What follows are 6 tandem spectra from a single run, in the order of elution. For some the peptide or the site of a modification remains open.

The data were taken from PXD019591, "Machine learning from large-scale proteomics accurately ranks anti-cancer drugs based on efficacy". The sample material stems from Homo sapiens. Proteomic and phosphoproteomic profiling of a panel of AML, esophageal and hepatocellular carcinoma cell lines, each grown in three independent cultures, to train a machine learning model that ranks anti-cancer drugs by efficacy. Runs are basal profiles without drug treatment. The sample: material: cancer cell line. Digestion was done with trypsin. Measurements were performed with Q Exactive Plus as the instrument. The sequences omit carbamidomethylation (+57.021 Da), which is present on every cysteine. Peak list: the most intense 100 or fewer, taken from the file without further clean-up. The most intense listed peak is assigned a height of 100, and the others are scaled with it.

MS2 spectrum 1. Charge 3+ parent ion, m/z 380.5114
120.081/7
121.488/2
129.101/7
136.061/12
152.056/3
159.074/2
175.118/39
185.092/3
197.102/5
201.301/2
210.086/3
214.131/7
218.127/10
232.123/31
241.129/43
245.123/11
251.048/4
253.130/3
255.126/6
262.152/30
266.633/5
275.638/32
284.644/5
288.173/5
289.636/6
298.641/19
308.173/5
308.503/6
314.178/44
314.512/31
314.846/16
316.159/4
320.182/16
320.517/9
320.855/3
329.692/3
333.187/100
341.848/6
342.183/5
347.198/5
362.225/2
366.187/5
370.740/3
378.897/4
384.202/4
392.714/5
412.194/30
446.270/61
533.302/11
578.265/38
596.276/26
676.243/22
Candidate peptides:
1) GRES(+79.97)PSLASR | 0.99
Modifications: phosphorylation on S4
Molecular formula: C42H75N16O19P
Monoisotopic mass: 1138.5132 Da
Bond coverage: 6 of 9
Organism: Homo sapiens
Cleavage: one end was not made by the enzyme
Ions assigned:
* 333.187 = y3
* 446.270 = y4
* 175.118 = y1
* 412.194 = b4-H3PO4
* 262.152 = y2
* 596.276 = b6-H3PO4
* 676.243 = b6-H2O
* 298.641 = b6-H3PO4^2
* 533.302 = y5
* 245.123 = y2-NH3
* 214.131 = b2
* 255.126 = b5-H3PO4^2
* 197.102 = b2-NH3
* 316.159 = y3-NH3
* 185.092 = int. PS
* 159.074 = int. AS

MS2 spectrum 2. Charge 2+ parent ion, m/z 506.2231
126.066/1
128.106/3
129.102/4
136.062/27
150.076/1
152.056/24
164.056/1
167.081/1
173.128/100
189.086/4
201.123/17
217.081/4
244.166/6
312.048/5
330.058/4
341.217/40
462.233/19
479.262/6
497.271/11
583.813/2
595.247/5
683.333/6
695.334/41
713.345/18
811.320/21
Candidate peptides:
1) SLSESS(+79.97)PPK | 0.65
2) SLSES(+79.97)SPPK | 0.35
Positional isomers that this scan does not fully resolve.
Organism: Homo sapiens
Ions assigned (top candidate):
* 173.128 = a2
* 341.217 = y3
* 811.320 = y7
* 713.345 = y7-H3PO4
* 201.123 = b2
* 497.271 = y5-H3PO4
* 244.166 = y2
* 595.247 = y5
* 129.102 = y1-H2O
* 189.086 = int. SE-CO
* 217.081 = int. SE

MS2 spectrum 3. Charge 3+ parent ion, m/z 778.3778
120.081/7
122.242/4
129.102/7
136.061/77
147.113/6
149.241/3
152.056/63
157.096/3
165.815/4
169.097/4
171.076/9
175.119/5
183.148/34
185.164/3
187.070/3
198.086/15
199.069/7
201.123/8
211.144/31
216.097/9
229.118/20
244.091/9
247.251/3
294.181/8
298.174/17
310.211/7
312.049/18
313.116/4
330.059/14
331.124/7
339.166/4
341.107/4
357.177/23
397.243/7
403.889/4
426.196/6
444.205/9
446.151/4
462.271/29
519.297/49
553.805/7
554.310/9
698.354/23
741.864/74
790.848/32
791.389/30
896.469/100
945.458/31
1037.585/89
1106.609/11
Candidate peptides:
1) LDQSPLVSSSDS(+79.97)PPRPQPAFK | 0.95
Modifications: phosphorylation on S12
Molecular formula: C99H158N27O36P
Monoisotopic mass: 2332.1100 Da
Bond coverage: 7 of 20
Organism: Homo sapiens
Cleavage: one end was not made by the enzyme
Ions assigned:
* 896.469 = y17-H3PO4^2
* 1037.585 = y9
* 741.864 = y14-H3PO4^2
* 519.297 = y9^2
* 183.148 = int. PL-CO
* 945.458 = y17^2
* 211.144 = int. PL
* 462.271 = y4
* 357.177 = b3
* 698.354 = y13-H3PO4^2
* 229.118 = b2
* 298.174 = int. SPL
* 198.086 = int. QS-H2O
* 1106.609 = y10-H3PO4
* 444.205 = b4
* 244.091 = int. DQ
* 216.097 = int. QS
* 554.310 = y10-H3PO4^2 isotope
* 201.123 = a2
* 294.181 = y2
* 310.211 = int. PLV
* 129.102 = y1-H2O
* 331.124 = int. DQS
* 397.243 = int. SPLV
* 553.805 = y10-H3PO4^2
* 120.081 = Imm-F
* 426.196 = b4-H2O
* 147.113 = y1
* 339.166 = b3-H2O
* 313.116 = int. DQS-H2O
* 169.097 = int. PA

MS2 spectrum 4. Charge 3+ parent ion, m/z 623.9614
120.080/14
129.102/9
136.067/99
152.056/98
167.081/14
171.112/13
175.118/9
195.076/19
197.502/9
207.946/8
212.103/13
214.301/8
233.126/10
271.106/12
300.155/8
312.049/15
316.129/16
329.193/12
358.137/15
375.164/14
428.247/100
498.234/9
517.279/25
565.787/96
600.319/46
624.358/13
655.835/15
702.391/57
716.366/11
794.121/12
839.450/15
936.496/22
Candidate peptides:
1) NPYPTPS(+79.97)PPHPLYPGR | 0.98
Modifications: phosphorylation on S7
Molecular formula: C84H121N22O25P
Monoisotopic mass: 1868.8611 Da
Bond coverage: 8 of 15
Organism: Homo sapiens
Cleavage: one end was not made by the enzyme
Ions assigned:
* 702.391 = y6
* 600.319 = y11-H3PO4^2
* 517.279 = y9^2
* 936.496 = y8
* 195.076 = b2-NH3
* 358.137 = b3-NH3
* 839.450 = y7
* 375.164 = b3
* 212.103 = b2
* 329.193 = y3
* 175.118 = y1

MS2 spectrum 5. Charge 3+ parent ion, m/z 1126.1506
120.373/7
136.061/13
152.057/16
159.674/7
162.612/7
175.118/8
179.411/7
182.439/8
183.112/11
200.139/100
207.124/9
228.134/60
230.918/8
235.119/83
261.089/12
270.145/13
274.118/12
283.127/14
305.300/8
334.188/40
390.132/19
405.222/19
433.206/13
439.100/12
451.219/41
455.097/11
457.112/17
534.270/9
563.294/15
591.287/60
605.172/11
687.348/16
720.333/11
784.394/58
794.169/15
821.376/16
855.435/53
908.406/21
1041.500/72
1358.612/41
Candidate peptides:
1) NIMTQQKDS(+79.97)FEMEEVQSTEGEAPHVPATY | 0.50
2) NIMT(+79.97)QQKDSFEMEEVQSTEGEAPHVPATY | 0.35
Positional isomers that this scan does not fully resolve.
Organism: Homo sapiens
Ions assigned (top candidate):
* 200.139 = a2
* 235.119 = int. PH
* 1041.500 = y10
* 228.134 = b2
* 784.394 = y7
* 855.435 = y8
* 451.219 = y4
* 1358.612 = y13
* 334.188 = int. PHV
* 405.222 = int. APHV
* 390.132 = int. EME
* 687.348 = y6
* 283.127 = y2
* 433.206 = y4-H2O
* 270.145 = int. PAT
* 261.089 = int. EM
* 207.124 = int. PH-CO

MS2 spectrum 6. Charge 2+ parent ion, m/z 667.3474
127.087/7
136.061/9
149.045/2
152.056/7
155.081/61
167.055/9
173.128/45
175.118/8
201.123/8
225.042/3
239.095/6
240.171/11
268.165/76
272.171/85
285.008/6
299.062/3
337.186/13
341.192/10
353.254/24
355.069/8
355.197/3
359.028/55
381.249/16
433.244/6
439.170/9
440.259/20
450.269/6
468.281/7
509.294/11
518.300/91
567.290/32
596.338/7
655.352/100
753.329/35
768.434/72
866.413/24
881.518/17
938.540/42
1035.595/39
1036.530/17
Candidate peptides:
1) SLPGLLSQVS(+79.97)PR | 0.99
Modifications: phosphorylation on S10
Molecular formula: C55H97N16O20P
Monoisotopic mass: 1332.6803 Da
Bond coverage: 7 of 11
Organism: Homo sapiens
Cleavage: one end was not made by the enzyme
Ions assigned:
* 655.352 = y6-H3PO4
* 518.300 = y10-H3PO4^2
* 272.171 = y2
* 268.165 = int. LPG
* 768.434 = y7-H3PO4
* 155.081 = int. PG
* 173.128 = a2
* 938.540 = y9-H3PO4
* 1035.595 = y10-H3PO4
* 753.329 = y6
* 567.290 = y10^2
* 866.413 = y7
* 440.259 = y4-H3PO4
* 881.518 = y8-H3PO4
* 381.249 = int. LPGL
* 337.186 = b4-H2O
* 341.192 = y3-H3PO4
* 439.170 = y3
* 201.123 = b2
* 175.118 = y1
* 596.338 = int. PGLLSQ
* 127.087 = int. PG-CO
* 468.281 = b5
* 450.269 = b5-H2O
* 355.197 = b4